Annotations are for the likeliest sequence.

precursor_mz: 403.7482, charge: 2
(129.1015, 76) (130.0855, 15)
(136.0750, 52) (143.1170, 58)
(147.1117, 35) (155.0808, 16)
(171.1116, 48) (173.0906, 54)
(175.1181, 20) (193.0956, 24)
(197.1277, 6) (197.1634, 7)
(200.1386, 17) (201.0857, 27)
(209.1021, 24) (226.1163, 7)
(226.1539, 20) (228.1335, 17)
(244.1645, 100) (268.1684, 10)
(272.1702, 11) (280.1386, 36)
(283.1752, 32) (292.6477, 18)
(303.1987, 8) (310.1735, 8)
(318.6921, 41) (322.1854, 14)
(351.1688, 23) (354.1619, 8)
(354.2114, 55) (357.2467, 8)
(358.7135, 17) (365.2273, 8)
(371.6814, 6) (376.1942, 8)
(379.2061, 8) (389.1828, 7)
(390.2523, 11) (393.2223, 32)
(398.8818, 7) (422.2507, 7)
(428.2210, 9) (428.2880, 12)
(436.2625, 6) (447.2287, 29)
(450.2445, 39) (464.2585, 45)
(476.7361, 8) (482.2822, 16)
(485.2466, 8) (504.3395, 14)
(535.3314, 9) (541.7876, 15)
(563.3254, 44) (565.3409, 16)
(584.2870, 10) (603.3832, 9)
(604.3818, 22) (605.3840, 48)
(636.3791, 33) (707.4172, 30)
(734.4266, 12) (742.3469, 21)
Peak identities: y(1) = 147.1117; y(2) = 244.1645; y(3) = 357.2467; y(4) = 428.2880; y(5) = 565.3409; y(5)(2+) = 283.1752; y(6) = 636.3791; y(6)(2+) = 318.6921; y(7) = 707.4172; y(7)(2+) = 354.2114; b(2) = 171.1116; b(4) = 379.2061; b(5) = 450.2445; b(6) = 563.3254; y(1)-H2O = 129.1015; y(1)-NH3 = 130.0855; y(2)-H2O = 226.1539; a(2) = 143.1170; a(5) = 422.2507; a(6) = 535.3314; internal AAH = 280.1386; internal HAI = 322.1854; internal AHAI = 393.2223
Potential peptides: {"VAAHAIPK": "99%"}
PTMs: none | Monoisotopic mass: 805.4810 Da | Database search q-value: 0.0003 | Protein: AP-3 complex subunit beta (apb-3, O45718) | Taxon: Caenorhabditis elegans | Precursor neutral mass: 805.482 Da | Order not shown by the fragments: none

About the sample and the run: The sample was prepared from Caenorhabditis elegans. Conditions of this sample: material: embryos; treatment: heat stress (26 °C); extract: GFP-Trap immunoprecipitation. Proteins were digested with trypsin. The peptide ions were fragmented by HCD; the mass spectrometer was Orbitrap Exploris 480.